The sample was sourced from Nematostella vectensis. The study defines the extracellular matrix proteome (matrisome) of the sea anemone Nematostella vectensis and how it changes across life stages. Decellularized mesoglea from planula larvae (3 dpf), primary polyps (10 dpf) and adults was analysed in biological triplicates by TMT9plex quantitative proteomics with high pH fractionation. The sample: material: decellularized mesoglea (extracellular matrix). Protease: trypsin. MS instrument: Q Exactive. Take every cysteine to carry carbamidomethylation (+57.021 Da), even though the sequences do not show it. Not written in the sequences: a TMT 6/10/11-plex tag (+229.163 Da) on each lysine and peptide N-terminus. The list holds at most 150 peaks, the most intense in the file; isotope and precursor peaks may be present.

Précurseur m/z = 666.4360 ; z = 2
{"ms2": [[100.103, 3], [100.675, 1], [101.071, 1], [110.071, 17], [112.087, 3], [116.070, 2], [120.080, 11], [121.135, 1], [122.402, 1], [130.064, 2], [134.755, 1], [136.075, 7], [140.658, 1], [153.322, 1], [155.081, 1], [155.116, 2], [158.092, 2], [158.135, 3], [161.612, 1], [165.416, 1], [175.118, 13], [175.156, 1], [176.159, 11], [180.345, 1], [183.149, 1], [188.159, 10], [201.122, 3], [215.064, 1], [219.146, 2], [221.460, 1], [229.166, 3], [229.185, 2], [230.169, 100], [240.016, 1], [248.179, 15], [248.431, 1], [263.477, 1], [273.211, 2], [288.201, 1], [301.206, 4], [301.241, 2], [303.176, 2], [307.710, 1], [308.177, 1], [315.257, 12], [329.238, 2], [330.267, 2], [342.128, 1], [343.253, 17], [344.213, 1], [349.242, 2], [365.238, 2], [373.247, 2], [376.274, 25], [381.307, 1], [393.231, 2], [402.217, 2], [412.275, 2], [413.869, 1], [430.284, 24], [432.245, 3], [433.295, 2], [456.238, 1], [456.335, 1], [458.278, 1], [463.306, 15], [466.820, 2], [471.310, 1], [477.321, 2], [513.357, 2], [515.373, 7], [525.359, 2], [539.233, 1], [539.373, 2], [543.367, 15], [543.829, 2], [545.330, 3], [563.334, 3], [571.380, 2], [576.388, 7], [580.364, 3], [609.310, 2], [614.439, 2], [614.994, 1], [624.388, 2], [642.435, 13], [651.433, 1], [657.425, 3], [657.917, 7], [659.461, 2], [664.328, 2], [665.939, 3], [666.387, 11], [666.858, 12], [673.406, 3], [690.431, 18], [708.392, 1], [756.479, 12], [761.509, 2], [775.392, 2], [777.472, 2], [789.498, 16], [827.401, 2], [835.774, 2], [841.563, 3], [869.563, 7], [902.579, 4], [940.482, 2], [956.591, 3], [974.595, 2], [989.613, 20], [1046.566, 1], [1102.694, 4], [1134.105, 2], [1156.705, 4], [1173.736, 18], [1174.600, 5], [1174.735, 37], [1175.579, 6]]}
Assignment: LSIVNLSK (confidence 0.99)
Mods: only the fixed ones
Calculated mass: 1330.8590 Da
Precursor error: -1.2 ppm
Intensity explained: 52%
Bonds covered: 7 of 7
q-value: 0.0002
Protein: Prolyl endopeptidase-like (NEMVEDRAFT_v1g245915, A7SKR3)
Location: 431-438
Organism: Nematostella vectensis
Order taken from the database: none
Annotation: 376.274 y1 | 463.306 y2 | 576.388 y3 | 690.431 y4 | 789.498 y5 | 902.579 y6 | 989.613 y7 | 343.253 b1 | 430.284 b2 | 543.367 b3 | 642.435 b4 | 756.479 b5 | 869.563 b6 | 956.591 b7 | 673.406 y4-NH3 | 412.275 b2-H2O | 525.359 b3-H2O | 315.257 a1 | 515.373 a3 | 614.439 a4 | 841.563 a6 | 657.425 precursor-H2O²⁺ | 657.917 precursor-NH3²⁺ | 230.169 whole tag